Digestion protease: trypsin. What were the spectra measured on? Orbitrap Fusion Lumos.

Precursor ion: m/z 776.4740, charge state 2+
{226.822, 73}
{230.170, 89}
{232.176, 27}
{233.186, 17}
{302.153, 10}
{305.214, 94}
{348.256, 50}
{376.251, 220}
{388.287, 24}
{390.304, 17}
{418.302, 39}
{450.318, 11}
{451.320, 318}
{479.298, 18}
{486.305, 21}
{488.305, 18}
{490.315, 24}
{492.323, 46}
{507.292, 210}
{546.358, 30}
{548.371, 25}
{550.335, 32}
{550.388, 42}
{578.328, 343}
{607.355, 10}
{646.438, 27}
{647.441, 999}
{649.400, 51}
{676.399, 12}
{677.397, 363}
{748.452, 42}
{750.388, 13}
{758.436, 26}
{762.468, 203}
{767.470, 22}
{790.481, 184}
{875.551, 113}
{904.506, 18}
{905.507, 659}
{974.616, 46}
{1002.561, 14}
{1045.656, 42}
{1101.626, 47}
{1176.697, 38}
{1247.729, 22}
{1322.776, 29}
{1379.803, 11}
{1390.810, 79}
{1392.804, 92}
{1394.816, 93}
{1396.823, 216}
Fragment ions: y1 +K[TMTpro] at 451.320, y2 +V at 550.388, y3 +P at 647.441, y4 +D at 762.468, y5 +I at 875.551, y6 +V at 974.616, y7 +A at 1045.656, y8 +M at 1176.697, b1 +[TMTpro]-A at 376.251, b2 +M at 507.292, b3 +A at 578.328, b4 +V at 677.397, b5 +I at 790.481, b6 +D at 905.507, b7 +P at 1002.561, b8 +V at 1101.626, a1 at 348.256, a2 at 479.298, a3 at 550.335, a4 at 649.400, prec-H2O^2 at 767.470, internal-MAV at 302.153, whole tag at 305.214
Peptide: [TMTpro]-AMAVIDPVK[TMTpro] (99%)
Mods: a TMTpro tag on the N-terminus and a TMTpro tag on K9 | Chemical formula: C58[13C]14H124N12[15N]4O18S | Calculated mass: 1550.9351 Da | Explained intensity: 78% | Bond coverage: 8 of 8 | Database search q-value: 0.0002